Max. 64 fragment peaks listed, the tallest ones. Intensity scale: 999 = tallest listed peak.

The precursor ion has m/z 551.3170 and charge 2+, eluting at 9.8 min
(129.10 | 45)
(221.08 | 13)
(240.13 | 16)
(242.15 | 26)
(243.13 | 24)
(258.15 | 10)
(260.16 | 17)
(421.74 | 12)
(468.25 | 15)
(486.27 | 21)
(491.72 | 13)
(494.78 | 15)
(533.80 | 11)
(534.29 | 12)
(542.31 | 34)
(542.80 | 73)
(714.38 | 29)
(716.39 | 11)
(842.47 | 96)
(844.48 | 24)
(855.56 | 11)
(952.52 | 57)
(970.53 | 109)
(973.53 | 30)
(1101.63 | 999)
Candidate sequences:
* KEKEQAKQL - 99%
Modifications: none
Formula: C47H84N14O16
Calculated mass: 1100.6190 Da
Precursor error: +0.4 ppm
Explained intensity: 91%
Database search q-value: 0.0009
Precursor neutral mass: 1100.619 Da
Labelled peaks:
(129.10 | 45) [?]
(221.08 | 13) [?]
(240.13 | 16) [b2-H2O+]
(242.15 | 26) [y2-H2O+]
(243.13 | 24) [y2-NH3+]
(258.15 | 10) [b2+]
(260.16 | 17) [y2+]
(421.74 | 12) [b7++]
(468.25 | 15) [?]
(486.27 | 21) [?]
(491.72 | 13) [?]
(494.78 | 15) [?]
(533.80 | 11) [?]
(534.29 | 12) [?]
(542.31 | 34) [prec-H2O++]
(542.80 | 73) [prec-NH3++]
(714.38 | 29) [b6+]
(716.39 | 11) [y6+]
(842.47 | 96) [b7+]
(844.48 | 24) [y7+]
(855.56 | 11) [?]
(952.52 | 57) [b8-H2O+]
(970.53 | 109) [b8+]
(973.53 | 30) [y8+]
(1101.63 | 999) [prec+]

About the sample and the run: The sample under study is from Homo sapiens. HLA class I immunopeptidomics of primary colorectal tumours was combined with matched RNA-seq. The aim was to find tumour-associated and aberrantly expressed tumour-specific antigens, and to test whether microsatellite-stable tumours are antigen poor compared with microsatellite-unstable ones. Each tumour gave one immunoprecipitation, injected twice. The workflow contained no protease digestion step. Instrument for these spectra: Orbitrap Ascend.